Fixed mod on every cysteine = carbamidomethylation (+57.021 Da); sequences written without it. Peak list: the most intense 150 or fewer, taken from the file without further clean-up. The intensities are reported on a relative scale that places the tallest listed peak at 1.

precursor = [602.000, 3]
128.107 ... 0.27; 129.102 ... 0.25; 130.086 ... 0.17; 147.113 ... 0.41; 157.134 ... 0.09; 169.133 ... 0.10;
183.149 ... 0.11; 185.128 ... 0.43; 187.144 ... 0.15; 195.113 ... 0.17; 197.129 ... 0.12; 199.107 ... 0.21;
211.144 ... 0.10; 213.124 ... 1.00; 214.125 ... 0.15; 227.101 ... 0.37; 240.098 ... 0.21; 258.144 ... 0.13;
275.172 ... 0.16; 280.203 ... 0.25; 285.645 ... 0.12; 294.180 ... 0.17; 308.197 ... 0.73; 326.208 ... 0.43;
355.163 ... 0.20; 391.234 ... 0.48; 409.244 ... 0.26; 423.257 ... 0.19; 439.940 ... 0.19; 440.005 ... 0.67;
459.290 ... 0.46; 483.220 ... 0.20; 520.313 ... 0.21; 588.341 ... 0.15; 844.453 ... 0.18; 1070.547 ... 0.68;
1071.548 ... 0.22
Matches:
1) (+42.01)-LGLPPLTPEQQEALQK, 0.90
Modified residues: acetylation on the N-terminus
Explained intensity: 76%
Bonds covered: 10 of 15
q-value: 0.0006
Source protein: Poly(U)-binding-splicing factor PUF60 (PUF60, Q9UHX1)
Location: 54-69
Taxon: Homo sapiens
Observed mass: 1802.978 Da
Stretches of unproven order: L1-G2, L6-T7, P8-E9, A13-L14
Ion assignments: 128.107 [a1], 129.102 [y1-H2O], 130.086 [y1-NH3], 147.113 [y1], 183.149 [internal LP-CO], 185.128 [a2], 195.113 [b2-H2O], 199.107 [internal TP], 211.144 [internal LP], 213.124 [b2], 214.125 [b2 M+1], 227.101 [internal PE], 258.144 [y2-NH3], 275.172 [y2], 308.197 [b3-H2O], 326.208 [b3], 355.163 [internal PEQ], 409.244 [internal PPLT], 423.257 [b4], 459.290 [y4], 483.220 [internal PEQQ], 520.313 [b5], 588.341 [y5], 844.453 [y7], 1070.547 [y9], 1071.548 [y9 M+1]

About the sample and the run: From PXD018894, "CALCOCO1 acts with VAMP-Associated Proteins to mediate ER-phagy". Material from Homo sapiens was analysed. Recorded for this sample: strain: Flp-In T-REx HEK293; material: cell lysate; genotype: stable expression of EGFP-CALCOCO1; treatment: bait: EGFP-CALCOCO1; extract: GFP immunoprecipitate. Proteolytic enzyme: trypsin. Spectra were recorded on Q Exactive using HCD fragmentation.